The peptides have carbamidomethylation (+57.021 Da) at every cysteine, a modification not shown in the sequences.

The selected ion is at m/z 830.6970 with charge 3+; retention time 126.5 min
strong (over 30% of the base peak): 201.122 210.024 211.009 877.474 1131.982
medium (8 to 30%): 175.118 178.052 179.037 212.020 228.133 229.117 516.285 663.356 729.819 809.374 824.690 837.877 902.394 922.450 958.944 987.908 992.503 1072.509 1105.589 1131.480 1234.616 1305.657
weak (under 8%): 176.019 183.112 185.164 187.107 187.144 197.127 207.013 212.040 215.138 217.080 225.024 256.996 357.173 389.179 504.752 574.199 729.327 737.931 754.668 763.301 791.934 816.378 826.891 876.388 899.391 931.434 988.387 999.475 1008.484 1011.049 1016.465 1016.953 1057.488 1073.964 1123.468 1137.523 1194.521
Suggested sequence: DIDDDLEGEVTEECGKFGAVNR and a sodium ion in place of a proton (+21.982 Da), position not fixed by the fragments, 0.90
Observed mass: 2489.069 Da
Peak assignments:
175.118 → y1
201.122 → a2
228.133 → GAV internal
229.117 → b2
504.752 → y9++
516.285 → y5
574.199 → b5
663.356 → y6
809.374 → y14++
824.690 → parent-H2O+++
837.877 → y15++
902.394 → y16++
958.944 → y17++
987.908 → b17++
1008.484 → y9
1016.465 → y18++
1073.964 → y19++
1131.480 → y20++
1131.982 → y20++ M+1

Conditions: The study's record names Homo sapiens and Mus musculus. For digestion, trypsin was used. Acquired on Q Exactive.